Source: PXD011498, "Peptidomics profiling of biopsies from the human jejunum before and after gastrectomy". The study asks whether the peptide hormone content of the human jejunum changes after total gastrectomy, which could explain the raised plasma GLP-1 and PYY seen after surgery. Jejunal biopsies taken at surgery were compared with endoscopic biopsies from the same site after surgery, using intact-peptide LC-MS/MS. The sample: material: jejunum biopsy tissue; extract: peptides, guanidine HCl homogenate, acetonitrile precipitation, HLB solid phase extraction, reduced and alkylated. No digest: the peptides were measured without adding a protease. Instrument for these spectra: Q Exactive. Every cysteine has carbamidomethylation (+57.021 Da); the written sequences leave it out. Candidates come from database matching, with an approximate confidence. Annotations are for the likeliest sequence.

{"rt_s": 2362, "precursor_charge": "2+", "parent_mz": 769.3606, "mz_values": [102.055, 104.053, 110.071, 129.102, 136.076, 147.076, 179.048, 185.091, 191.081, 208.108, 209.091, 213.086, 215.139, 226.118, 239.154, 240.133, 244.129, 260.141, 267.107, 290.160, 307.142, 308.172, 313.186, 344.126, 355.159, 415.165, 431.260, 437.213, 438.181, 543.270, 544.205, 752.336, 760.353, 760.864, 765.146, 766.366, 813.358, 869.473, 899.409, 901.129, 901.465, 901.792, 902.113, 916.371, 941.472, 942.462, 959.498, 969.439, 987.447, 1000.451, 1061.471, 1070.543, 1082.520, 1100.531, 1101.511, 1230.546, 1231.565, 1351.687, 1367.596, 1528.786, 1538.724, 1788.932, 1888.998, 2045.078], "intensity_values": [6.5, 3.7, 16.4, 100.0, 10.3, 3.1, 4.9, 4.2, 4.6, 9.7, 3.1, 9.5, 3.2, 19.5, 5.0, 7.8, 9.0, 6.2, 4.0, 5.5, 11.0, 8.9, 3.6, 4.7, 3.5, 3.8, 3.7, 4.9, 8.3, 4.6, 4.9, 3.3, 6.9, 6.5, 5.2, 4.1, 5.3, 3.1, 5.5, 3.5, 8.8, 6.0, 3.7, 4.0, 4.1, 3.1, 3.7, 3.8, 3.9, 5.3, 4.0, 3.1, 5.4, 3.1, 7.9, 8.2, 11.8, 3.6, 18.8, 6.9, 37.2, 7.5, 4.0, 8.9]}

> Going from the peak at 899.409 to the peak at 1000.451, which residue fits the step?
Between the peaks lies a gap of 101.042, matching threonine (T), for which the residue mass is 101.048.

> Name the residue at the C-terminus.
Residue: cysteine (C).

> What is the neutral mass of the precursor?
In daltons, 1536.707, from (m/z − 1.00728) × 2.

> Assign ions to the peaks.
179.048 [y1], 307.142 [y2], 438.181 [y3], 752.336 [y6], 899.409 [y7], 1000.451 [y8], 1101.511 [y9], 1230.546 [y10], 1367.596 [y11], 308.172 [b3], 437.213 [b4], 987.447 [b9], 1100.531 [b10], 1231.565 [b11], 290.160 [b3-18], 969.439 [b9-18], 1082.520 [b10-18], 760.353 [precursor-18^2], 102.055 [E immonium], 104.053 [M immonium], 110.071 [H immonium]

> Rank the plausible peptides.
GIHETTFNSIMKC
Match confidence: firm
Competing matches: none

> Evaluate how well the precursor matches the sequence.
Computed m/z 769.3605, giving +0.1 ppm error.

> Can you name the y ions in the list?
y1, y2, y3, y6, y7, y8, y9, y10 and y11.

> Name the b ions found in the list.
b3, b4, b9, b10 and b11.

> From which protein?
Actin, cytoplasmic 2 (ACTG1, P63261), residues 273 to 285; number of other genes with the same peptide: 2.